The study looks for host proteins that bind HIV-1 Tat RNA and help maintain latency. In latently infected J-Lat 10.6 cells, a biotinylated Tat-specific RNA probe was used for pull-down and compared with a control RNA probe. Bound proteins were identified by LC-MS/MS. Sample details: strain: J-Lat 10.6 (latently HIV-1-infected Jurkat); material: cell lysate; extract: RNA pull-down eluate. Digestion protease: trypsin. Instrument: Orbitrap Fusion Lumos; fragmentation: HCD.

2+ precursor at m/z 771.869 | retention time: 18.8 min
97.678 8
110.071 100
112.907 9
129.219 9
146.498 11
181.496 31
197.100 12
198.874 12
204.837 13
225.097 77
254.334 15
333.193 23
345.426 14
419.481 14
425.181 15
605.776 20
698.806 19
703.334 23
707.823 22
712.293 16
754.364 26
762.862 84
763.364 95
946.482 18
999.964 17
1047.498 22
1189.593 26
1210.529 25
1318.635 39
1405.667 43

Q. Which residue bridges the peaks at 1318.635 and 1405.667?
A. The spacing of 87.032 matches serine (S), whose residue mass is 87.032.

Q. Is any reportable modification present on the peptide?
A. No.

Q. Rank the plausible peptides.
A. HSEAATAQREEWK (firm, 99%)

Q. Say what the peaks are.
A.
110.071	imm(H)
197.100	a2
225.097	b2
333.193	y2
425.181	b4
605.776	b11++
698.806	b12++
703.334	y12++
762.862	precursor-H2O++
763.364	precursor-NH3++
946.482	y7
1189.593	y10
1210.529	b11
1318.635	y11
1405.667	y12